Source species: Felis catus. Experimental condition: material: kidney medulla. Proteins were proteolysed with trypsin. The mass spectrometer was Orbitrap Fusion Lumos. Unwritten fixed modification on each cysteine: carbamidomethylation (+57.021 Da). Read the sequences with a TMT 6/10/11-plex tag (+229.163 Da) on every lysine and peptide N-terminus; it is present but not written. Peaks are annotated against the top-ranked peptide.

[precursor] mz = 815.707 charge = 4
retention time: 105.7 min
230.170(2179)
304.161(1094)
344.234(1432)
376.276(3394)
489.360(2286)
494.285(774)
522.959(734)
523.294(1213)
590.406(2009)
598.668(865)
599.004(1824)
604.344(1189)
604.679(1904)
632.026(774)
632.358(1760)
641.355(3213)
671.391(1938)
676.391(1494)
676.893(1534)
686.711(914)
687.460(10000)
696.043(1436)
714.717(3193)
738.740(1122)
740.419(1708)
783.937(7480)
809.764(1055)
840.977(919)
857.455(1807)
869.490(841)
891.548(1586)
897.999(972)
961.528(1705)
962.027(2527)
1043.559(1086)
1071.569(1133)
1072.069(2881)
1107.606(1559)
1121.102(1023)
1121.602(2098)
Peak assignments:
y1 +K: 376.276
y2 +I: 489.360
y3 +T: 590.406
y4 +P: 687.460
y4^2+: 344.234
y6 +GF: 891.548
b5: 671.391
b7 +AD: 857.455
b9^2+ +KH: 676.391
b10^2+ +Q: 740.419
b11^2+ +S: 783.937
b11^3+: 522.959
b14^3+ +LGG: 598.668
b15^2+ +Q: 961.528
b15^3+: 641.355
b17^2+ +YG: 1071.569
b17^3+: 714.717
b18^2+ +V: 1121.102
tag ion: 230.170
b11^3+ iso1: 523.294
b14^3+ iso1: 599.004
b9^2+ iso1: 676.893
b15^2+ iso1: 962.027
b18^2+ iso1: 1121.602
Hits:
1) VGAVDADKHQSLGGQYGVQGFPTIK: very high, 99%
Theoretical neutral mass: 3258.7969 Da | Intensity explained: 74% | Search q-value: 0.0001 | Neutral mass: 3258.799 Da | Residues the ladder does not order: V1-D5, A6-D7, K8-H9, L12-G14, Y16-G17, G20-F21